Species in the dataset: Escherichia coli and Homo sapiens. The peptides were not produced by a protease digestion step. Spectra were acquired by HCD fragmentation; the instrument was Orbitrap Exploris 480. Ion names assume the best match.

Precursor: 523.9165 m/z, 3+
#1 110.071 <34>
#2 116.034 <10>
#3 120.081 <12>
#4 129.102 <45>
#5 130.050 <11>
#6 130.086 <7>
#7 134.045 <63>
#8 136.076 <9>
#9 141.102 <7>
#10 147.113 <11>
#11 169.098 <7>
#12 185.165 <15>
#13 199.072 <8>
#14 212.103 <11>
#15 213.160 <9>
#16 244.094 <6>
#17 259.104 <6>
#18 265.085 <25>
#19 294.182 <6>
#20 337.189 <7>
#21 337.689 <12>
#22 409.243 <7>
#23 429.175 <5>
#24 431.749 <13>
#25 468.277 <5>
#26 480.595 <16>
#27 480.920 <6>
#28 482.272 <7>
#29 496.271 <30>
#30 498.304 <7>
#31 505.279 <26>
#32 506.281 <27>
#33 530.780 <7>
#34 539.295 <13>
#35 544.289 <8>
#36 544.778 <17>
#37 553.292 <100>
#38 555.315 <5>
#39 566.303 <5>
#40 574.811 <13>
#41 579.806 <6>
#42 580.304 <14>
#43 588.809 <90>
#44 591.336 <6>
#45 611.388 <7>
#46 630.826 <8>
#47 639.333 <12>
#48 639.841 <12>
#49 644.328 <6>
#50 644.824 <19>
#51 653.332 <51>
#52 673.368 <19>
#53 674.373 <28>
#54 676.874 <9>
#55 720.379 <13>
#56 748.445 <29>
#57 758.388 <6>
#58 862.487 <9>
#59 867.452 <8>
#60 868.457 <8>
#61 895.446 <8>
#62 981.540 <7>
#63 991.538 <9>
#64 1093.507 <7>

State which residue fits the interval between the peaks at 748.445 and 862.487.
The two peaks differ by 114.042; this matches asparagine (N), residue mass 114.043.

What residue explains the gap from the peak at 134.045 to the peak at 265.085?
A difference of 131.040 is observed; it matches methionine (M), residue mass 131.040.

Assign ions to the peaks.
134.05 -> y1 +D, 265.09 -> y2 +M, 213.16 -> b2 +VL, 498.30 -> b4 +ER, 611.39 -> b5 +L, 748.45 -> b6 +H, 862.49 -> b7 +N, 431.75 -> b7 2+, 991.54 -> b8 +E, 496.27 -> b8 2+, 553.29 -> b9 2+ +N, 588.81 -> b10 2+ +A, 653.33 -> b11 2+ +E, 116.03 -> y1-H2O, 544.29 -> b9-H2O 2+, 544.78 -> b9-NH3 2+, 579.81 -> b10-H2O 2+, 644.33 -> b11-H2O 2+, 644.82 -> b11-NH3 2+, 185.17 -> a2, 244.09 -> NE internal, 429.18 -> NENA internal, 110.07 -> imm(H)

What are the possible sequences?
VLERLHNENAEMD, probability 99%

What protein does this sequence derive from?
Ubiquitin-conjugating enzyme E2 Z (UBE2Z, Q9H832, Homo sapiens), residues 324 to 336.